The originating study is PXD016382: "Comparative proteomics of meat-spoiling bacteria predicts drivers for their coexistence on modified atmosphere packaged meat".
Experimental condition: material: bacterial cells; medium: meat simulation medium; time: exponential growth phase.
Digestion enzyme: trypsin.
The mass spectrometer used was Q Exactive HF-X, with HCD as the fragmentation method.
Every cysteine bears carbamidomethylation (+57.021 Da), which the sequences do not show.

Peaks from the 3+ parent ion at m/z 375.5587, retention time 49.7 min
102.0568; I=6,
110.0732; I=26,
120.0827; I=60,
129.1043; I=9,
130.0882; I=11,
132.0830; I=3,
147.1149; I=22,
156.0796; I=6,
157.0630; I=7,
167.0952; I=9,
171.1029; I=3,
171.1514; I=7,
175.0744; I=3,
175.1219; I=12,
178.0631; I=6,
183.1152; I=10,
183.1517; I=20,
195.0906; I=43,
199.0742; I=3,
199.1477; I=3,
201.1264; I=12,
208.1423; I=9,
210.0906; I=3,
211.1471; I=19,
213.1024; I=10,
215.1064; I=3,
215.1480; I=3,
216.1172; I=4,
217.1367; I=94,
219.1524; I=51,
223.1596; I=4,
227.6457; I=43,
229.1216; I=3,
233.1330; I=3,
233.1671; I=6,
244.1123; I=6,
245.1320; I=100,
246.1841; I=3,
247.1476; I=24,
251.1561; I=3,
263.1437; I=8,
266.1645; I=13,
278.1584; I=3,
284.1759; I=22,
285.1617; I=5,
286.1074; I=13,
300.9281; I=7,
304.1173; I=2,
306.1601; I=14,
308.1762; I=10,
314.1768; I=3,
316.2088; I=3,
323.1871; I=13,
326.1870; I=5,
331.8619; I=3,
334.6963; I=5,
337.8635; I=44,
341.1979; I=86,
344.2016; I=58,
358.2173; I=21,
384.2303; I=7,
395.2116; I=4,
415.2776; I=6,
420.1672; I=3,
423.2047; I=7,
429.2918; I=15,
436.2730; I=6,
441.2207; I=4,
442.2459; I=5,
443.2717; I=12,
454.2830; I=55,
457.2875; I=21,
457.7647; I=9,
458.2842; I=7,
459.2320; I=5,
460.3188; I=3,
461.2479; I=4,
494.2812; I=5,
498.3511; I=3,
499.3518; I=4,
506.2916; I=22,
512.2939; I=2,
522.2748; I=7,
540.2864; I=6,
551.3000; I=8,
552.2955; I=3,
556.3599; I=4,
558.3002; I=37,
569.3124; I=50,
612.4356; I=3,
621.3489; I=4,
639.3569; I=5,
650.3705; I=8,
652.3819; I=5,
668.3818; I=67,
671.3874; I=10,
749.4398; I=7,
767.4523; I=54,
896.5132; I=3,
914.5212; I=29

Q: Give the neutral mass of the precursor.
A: Using (m/z − 1.00728) × 3, the mass is 1123.654 Da.

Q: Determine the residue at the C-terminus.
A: K (lysine).

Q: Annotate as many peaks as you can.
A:
147.11	y1
284.18	y2
341.20	y3
171.10	y3^2
454.28	y4
227.65	y4^2
569.31	y5
285.16	y5^2
668.38	y6
334.70	y6^2
767.45	y7
384.23	y7^2
914.52	y8
457.76	y8^2
506.29	y9^2
337.86	y9^3
211.15	b2
358.22	b3
457.29	b4
556.36	b5
671.39	b6
129.10	y1-H2O
130.09	y1-NH3
266.16	y2-H2O
323.19	y3-H2O
436.27	y4-H2O
551.30	y5-H2O
650.37	y6-H2O
749.44	y7-H2O
896.51	y8-H2O
183.15	a2
429.29	a4
167.10	GH-CO internal
171.15	VV-CO internal
195.09	GH internal
199.15	VV internal
201.13	DI-CO internal
215.11	VD internal
217.14	PF-CO internal
219.15	FV-CO internal
229.12	DI internal
245.13	PF internal
247.15	FV internal
308.18	IGH internal
314.18	VVD internal
344.20	PFV internal
423.20	DIGH internal
443.27	PFVV internal
461.25	FVVD internal
558.30	PFVVD internal
110.07	immonium H
120.08	immonium F

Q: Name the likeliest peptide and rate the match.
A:
1) LPFVVDIGHK - firm